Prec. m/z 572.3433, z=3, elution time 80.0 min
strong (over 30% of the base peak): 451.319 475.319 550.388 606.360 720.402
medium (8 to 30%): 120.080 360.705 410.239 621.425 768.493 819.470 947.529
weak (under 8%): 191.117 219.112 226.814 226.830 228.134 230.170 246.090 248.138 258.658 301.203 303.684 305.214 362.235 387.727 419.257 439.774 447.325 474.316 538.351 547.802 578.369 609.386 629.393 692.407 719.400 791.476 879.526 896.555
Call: (tmtpro)-GLMNVQFAVK(tmtpro)
Probability: 99%
PTMs: a TMTpro tag on the N-terminus and a TMTpro tag on K10; Chemical formula: C66[13C]14H133N15[15N]4O19S; Theoretical neutral mass: 1714.0097 Da; Error: -0.9 ppm; Intensity explained: 83%; Cleavages seen: 9 of 9; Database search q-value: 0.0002; Order not fixed by the main ion series: none
Identified fragments: {"immonium F": 120.080, "int. FA-CO": 191.117, "int. FA": 219.112, "int. VQ": 228.134, "int. MN": 246.090, "cleaved tag": 305.214, "b1": 362.235, "a2": 447.325, "y1": 451.319, "b2": 475.319, "y2": 550.388, "a3": 578.369, "b3": 606.360, "y3": 621.425, "a4": 692.407, "b4": 720.402, "y4": 768.493, "a5": 791.476, "b5": 819.470, "y5-NH3": 879.526, "y5": 896.555, "b6": 947.529}

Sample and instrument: Digestion was done with trypsin. MS/MS acquired on Orbitrap Fusion Lumos.